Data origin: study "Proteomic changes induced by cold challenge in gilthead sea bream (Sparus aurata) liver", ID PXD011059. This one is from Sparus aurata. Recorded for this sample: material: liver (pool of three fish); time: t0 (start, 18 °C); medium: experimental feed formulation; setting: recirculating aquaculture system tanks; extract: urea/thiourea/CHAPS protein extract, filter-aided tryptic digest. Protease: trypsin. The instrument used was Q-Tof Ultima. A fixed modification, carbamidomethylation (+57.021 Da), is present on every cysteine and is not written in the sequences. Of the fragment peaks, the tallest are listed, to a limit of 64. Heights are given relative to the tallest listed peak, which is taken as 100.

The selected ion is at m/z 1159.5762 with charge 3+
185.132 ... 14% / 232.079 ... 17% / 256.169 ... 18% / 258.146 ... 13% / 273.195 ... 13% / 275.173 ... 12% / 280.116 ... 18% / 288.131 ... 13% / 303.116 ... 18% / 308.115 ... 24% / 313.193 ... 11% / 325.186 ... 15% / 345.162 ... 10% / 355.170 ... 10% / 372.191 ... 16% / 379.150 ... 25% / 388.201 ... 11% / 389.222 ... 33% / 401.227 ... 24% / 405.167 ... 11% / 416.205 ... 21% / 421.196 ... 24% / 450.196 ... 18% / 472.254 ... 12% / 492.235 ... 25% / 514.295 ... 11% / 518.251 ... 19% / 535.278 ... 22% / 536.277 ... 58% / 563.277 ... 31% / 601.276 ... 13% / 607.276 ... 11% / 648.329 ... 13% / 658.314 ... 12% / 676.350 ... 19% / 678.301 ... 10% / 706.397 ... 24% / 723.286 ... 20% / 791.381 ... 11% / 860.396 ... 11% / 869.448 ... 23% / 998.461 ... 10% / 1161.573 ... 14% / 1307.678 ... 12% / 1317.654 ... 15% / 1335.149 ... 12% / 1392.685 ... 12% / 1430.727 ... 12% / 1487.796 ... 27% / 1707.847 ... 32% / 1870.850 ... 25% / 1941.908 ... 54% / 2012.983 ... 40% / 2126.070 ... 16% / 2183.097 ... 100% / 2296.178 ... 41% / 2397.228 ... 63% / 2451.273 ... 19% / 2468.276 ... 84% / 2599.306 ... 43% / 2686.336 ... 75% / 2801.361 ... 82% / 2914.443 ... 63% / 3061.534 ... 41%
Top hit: LAACFLDSMATLGLAAYGYGIRYEYGIFNQK
Assignment confidence: 99%
Elemental formula: C160H238N38O45S2; Precursor mass error: +3.5 ppm; Bonds covered: 25 of 30; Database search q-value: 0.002; Source protein: Alpha-1,4 glucan phosphorylase (PYGL, A0A671WE08); Taxon: Sparus aurata; Measured neutral mass: 3475.707 Da; Residues whose order the peaks leave open: L1-A2, A16-Y17, G18-Y19, Y23-E24, Q30-K31
Matched peaks: 185.132 b2 | 232.079 internal-AC | 256.169 b3 | 258.146 y2-NH3 | 275.173 y2 | 303.116 internal-AAC | 313.193 internal-GLAA | 325.186 y5^2 | 372.191 y3-NH3 | 379.150 internal-ACF | 388.201 a4 | 389.222 y3 | 416.205 b4 | 421.196 internal-CFL | 492.235 internal-ACFL | 535.278 a5 | 536.277 y4 | 563.277 b5 | 676.350 b6 | 706.397 y6 | 791.381 b7 | 860.396 b8-H2O | 869.448 y7 | 1161.573 y9 | 1317.654 y10 | 1335.149 y24-NH3^2 | 1392.685 y25-NH3^2 | 1430.727 y11 | 1487.796 y12 | 1707.847 y14 | 1941.908 y16 | 2012.983 y17 | 2126.070 y18 | 2183.097 y19 | 2296.178 y20 | 2397.228 y21 | 2451.273 y22-NH3 | 2468.276 y22 | 2599.306 y23 | 2686.336 y24 | 2801.361 y25 | 2914.443 y26 | 3061.534 y27